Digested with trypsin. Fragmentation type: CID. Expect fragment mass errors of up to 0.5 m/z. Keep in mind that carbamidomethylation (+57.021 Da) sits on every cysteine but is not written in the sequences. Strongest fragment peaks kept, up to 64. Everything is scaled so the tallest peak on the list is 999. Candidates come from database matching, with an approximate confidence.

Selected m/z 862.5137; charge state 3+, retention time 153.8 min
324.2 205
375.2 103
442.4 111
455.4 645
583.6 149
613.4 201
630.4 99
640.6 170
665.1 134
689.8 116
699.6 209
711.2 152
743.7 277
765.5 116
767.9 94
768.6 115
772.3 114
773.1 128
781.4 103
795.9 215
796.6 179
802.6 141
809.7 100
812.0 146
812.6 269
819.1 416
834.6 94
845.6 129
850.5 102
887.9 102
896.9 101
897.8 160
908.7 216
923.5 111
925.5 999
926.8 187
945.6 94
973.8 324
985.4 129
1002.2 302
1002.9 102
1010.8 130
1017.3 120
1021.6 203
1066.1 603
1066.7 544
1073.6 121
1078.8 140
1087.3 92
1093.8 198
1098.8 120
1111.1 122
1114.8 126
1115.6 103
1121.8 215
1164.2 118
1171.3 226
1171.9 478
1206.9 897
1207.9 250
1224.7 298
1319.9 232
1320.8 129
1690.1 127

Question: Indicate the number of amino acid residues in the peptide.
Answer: It contains 23 residues.

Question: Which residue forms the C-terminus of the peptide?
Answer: Leucine or isoleucine, written L/I.

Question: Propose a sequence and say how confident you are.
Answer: ITNIQEILPVLEQVVQQGKPLLL - 99%

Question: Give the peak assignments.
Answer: {"y4": 455.4, "y5": 583.6, "y6": 640.6, "y7": 768.6, "y8": 896.9, "y16++": 887.9, "b4": 442.4, "b6": 699.6, "b7": 812.6, "b8": 925.5, "b10": 1121.8, "b15": 1690.1, "b15++": 845.6, "b17++": 973.8, "b18++": 1002.2, "b19++": 1066.1, "b20++": 1114.8, "b21++": 1171.3, "b8-NH3": 908.7, "a10": 1093.8}

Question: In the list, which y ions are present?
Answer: y4, y5, y6, y7, y8 and y16.

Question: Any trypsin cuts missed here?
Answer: Missed sites: 0.

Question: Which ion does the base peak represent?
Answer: The identity of the m/z 925.5 peak is b8: the first 8 residues (ITNIQEIL), charge 1+.

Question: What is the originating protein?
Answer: Chaperonin GroEL (groEL, P28598), residues 225 to 247 (not unique: other genes encoding it, 1).